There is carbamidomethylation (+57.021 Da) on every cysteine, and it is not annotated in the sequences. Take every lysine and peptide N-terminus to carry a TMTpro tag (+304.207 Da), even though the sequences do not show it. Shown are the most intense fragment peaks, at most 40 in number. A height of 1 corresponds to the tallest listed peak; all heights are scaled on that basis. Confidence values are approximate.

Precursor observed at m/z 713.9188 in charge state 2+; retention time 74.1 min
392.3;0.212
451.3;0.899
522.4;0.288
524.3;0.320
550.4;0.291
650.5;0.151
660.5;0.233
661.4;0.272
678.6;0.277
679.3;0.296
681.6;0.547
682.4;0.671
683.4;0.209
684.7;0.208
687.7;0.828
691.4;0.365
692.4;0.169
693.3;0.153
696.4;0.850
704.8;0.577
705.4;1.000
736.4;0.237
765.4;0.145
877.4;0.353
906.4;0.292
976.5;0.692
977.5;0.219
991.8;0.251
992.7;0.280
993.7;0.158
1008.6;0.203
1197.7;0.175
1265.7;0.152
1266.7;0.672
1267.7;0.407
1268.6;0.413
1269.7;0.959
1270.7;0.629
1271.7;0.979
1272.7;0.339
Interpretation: NGSQWVK [95%]
PTMs: only the fixed ones | Chemical formula: C52[13C]14H105N13[15N]4O17 | Theoretical neutral mass: 1425.8225 Da | Precursor error: +0.4 ppm | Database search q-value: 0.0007 | Protein match: Actin-related protein 2/3 complex subunit 1A (ARPC1A, Q92747) | Protein positions: 38-44 | Precursor neutral mass: 1425.823 Da | Residues the ladder does not order: G2-Q4
Labelled peaks: 451.3 y1, 550.4 y2, 691.4 b4, 692.4 b4 isotope, 704.8 prec-H2O^2, 736.4 y3, 877.4 b5, 976.5 b6, 977.5 b6 isotope, 1008.6 y6

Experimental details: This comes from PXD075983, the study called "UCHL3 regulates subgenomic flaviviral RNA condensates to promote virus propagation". The biological source of the sample is Homo sapiens. Conditions of this sample: strain: HEK293; material: streptavidin pulldown of cell lysate; extract: biotinylated proteins (BASU proximity labelling, streptavidin enrichment); mixed conditions: ZIKV sfRNA-BoxB or control RNA motif, Zika virus or mock infection. Enzymatic digestion was performed using trypsin. The measurements used Q Exactive HF as the mass spectrometer and CID for fragmentation. Expect fragment mass errors of up to 0.5 m/z.